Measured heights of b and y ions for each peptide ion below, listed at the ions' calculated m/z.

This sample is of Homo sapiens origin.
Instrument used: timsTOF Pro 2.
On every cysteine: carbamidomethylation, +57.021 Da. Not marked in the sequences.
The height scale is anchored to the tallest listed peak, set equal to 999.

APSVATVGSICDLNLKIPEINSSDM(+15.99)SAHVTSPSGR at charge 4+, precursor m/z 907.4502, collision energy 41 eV
256.129	572	b(3)
355.198	312	b(4)
416.225	135	y(4)
420.720	635	y(8)++
426.235	603	b(5)
503.257	677	y(5)
527.282	572	b(6)
573.272	500	y(11)++
604.305	739	y(6)
626.351	458	b(7)
674.302	635	y(13)++
683.372	104	b(8)
703.373	520	y(7)
717.818	770	y(14)++
774.839	541	y(15)++
831.381	406	y(16)++
840.432	250	y(8)
883.488	239	b(10)
895.902	323	y(17)++
911.469	510	y(9)
944.429	500	y(18)++
998.501	104	y(10)
1000.971	999	y(19)++
1043.519	749	b(11)
1065.018	645	y(20)++
1140.599	458	b(22)++
1158.546	697	b(12)
1372.653	323	y(25)++
1385.673	229	b(14)
1498.757	208	b(15)

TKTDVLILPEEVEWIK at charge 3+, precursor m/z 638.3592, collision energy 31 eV
386.234	749	b(7)++
442.776	382	b(8)++
446.276	169	y(3)
515.266	786	y(8)++
545.293	529	b(5)
571.808	999	y(9)++
575.319	294	y(4)
658.377	558	b(6)
674.387	169	y(5)
771.461	749	b(7)
803.430	279	y(6)
884.545	309	b(8)
932.472	551	y(7)
1029.525	500	y(8)
1142.609	441	y(9)

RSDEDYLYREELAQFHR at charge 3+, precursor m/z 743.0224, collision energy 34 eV
359.167	714	b(3)
593.310	874	y(9)++
603.237	999	b(5)
658.342	196	y(5)
728.821	464	b(11)++
766.300	553	b(6)
1029.511	963	y(8)

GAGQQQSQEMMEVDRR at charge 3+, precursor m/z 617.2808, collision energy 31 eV
331.220	234	y(2)
403.203	425	y(6)++
468.723	924	y(7)++
533.244	563	y(8)++
545.315	287	y(4)
597.274	244	y(9)++
640.790	999	y(10)++
704.819	872	y(11)++
768.848	425	y(12)++
861.388	776	y(14)++
914.396	106	b(9)

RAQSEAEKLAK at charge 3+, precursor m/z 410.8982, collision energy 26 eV
218.150	803	y(2)
322.162	554	b(6)++
356.204	695	b(3)
443.236	966	b(4)
459.329	250	y(4)
502.275	532	y(9)++
572.279	239	b(5)
643.316	999	b(6)
659.409	119	y(6)

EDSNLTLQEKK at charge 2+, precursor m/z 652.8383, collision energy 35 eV
245.077	932	b(2)
275.208	258	y(2)
332.109	505	b(3)
404.250	471	y(3)
446.152	270	b(4)
532.309	864	y(4)
559.236	999	b(5)
645.393	460	y(5)
746.441	977	y(6)
773.368	112	b(7)
859.525	831	y(7)
973.568	112	y(8)
1030.469	112	b(9)
1060.600	112	y(9)
1175.627	303	y(10)

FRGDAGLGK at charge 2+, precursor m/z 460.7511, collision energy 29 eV
204.134	120	y(2)
304.177	44	b(2)
317.218	171	y(3)
361.198	29	b(3)
374.240	93	y(4)
445.277	102	y(5)
476.225	658	b(4)
547.262	93	b(5)
604.284	999	b(6)
617.325	129	y(7)
717.368	195	b(7)
774.389	77	b(8)

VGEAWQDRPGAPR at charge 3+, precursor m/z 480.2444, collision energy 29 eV
286.140	178	b(3)
327.196	275	y(6)++
384.709	250	y(7)++
448.738	265	y(8)++
497.283	459	y(5)
541.778	999	y(9)++
577.297	922	y(10)++
632.807	341	b(12)++
641.818	153	y(11)++
653.384	117	y(6)
670.329	877	y(12)++
671.315	540	b(6)
896.470	352	y(8)

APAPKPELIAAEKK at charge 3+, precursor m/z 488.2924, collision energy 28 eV
240.134	275	b(3)
275.208	195	y(2)
330.208	460	y(6)++
337.187	55	b(4)
402.734	360	b(8)++
404.250	235	y(3)
451.271	145	y(8)++
459.276	270	b(9)++
465.282	490	b(5)
475.287	310	y(4)
499.798	390	y(9)++
546.325	999	y(5)
563.845	325	y(10)++
612.372	310	y(11)++
647.890	115	y(12)++
659.409	629	y(6)
691.377	275	b(7)
696.417	255	y(13)++
772.493	300	y(7)
804.461	465	b(8)
901.535	190	y(8)
917.545	205	b(9)
988.583	210	b(10)
998.588	455	y(9)
1126.683	310	y(10)
1223.736	55	y(11)

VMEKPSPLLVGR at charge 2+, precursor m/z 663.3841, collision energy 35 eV
231.116	128	b(2)
331.209	97	y(3)
360.159	225	b(3)
444.293	86	y(4)
488.254	65	b(4)
557.377	71	y(5)
585.307	82	b(5)
654.430	160	y(6)
672.339	22	b(6)
741.462	170	y(7)
838.515	999	y(8)
882.475	67	b(8)
966.609	101	y(9)
995.559	59	b(9)
1095.652	90	y(10)
1226.693	40	y(11)

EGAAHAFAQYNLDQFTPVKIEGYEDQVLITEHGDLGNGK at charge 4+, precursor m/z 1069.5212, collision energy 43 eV
488.283	482	y(5)
537.242	172	b(6)
797.390	465	y(8)
832.379	379	b(15)++
972.969	637	y(18)++
1140.564	344	y(11)
1166.074	655	b(21)++
1256.140	792	y(23)++
1352.717	190	y(13)
1675.322	999	b(30)++

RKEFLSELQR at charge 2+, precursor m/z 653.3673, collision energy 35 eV
414.246	999	b(3)
416.262	143	y(3)
632.336	619	y(5)
674.398	452	b(5)
745.420	143	y(6)
890.473	571	b(7)
892.489	131	y(7)
1003.557	571	b(8)
1021.531	262	y(8)
1131.616	523	b(9)
1149.626	856	y(9)